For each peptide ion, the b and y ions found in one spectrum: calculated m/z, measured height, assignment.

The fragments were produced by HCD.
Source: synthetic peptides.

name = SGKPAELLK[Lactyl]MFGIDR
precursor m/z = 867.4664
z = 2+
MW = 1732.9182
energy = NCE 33
M/Z,I(rel),assignment
145.061,1,b2
175.119,34,y1
273.156,7,b3
290.146,5,y2
370.208,3,b4
403.230,6,y3
441.246,5,b5
460.251,10,y4
570.288,5,b6
607.320,11,y5
666.355,2,b12^2+
683.372,6,b7
731.392,9,y12^2+
738.360,17,y6
780.411,2,b14^2+
795.440,6,y13^2+
796.456,6,b8
938.476,29,y7
1051.560,28,y8
1164.645,21,y9
1293.687,18,y10
1364.724,15,y11
1461.777,100,y12

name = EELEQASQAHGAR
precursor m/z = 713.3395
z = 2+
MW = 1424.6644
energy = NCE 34
M/Z,I(rel),assignment
175.119,15,y1
246.156,5,y2
259.092,69,b2
303.178,47,y3
363.686,3,y7^2+
372.177,20,b3
399.204,5,y8^2+
440.236,33,y4
463.234,4,y9^2+
501.219,7,b4
511.274,32,y5
527.755,9,y10^2+
584.297,10,y11^2+
629.278,5,b5
639.332,19,y6
700.315,4,b6
726.364,88,y7
797.401,100,y8
925.460,78,y9
1054.502,65,y10
1167.587,22,y11

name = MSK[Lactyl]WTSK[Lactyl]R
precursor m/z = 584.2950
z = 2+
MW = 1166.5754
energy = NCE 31
M/Z,I(rel),assignment
175.119,17,y1
219.080,9,b2
303.141,1,b4^2+
375.235,8,y2
419.196,20,b3
462.267,23,y3
475.259,12,y6^2+
518.775,4,y7^2+
563.315,67,y4
605.275,3,b4
706.323,1,b5
749.394,100,y5
949.510,22,y6
993.471,1,b7
1036.542,24,y7

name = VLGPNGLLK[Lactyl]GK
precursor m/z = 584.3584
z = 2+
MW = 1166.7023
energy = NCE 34
M/Z,I(rel),assignment
147.113,38,y1
204.134,1,y2
213.160,1,b2
401.245,20,y7^2+
404.250,100,y3
517.334,39,y4
538.298,21,b6
630.419,22,y5
651.382,30,b7
764.466,18,b8
1021.604,7,b10

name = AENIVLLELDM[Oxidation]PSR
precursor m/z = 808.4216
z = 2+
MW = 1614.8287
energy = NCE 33
M/Z,I(rel),assignment
175.119,53,y1
201.087,37,b2
315.130,100,b3
359.204,25,y3
428.214,58,b4
506.239,35,y4
527.282,17,b5
621.266,20,y5
640.366,16,b6
734.350,20,y6
863.393,42,y7
976.477,53,y8
1089.561,80,y9
1188.629,56,y10

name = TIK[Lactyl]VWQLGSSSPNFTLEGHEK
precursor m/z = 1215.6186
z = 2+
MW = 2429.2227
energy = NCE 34
M/Z,I(rel),assignment
147.113,3,y1
215.139,7,b2
276.155,6,y2
413.214,8,y3
415.255,100,b3
470.236,28,y4
514.324,29,b4
599.278,22,y5
700.403,6,b5
712.362,16,y6
813.410,16,y7
828.461,5,b6
941.545,3,b7
960.479,5,y8
1074.521,3,y9
1171.574,39,y10
1258.606,14,y11
1345.638,12,y12
1432.670,14,y13
1489.692,47,y14
1602.776,21,y15
1730.834,4,y16
1916.914,12,y17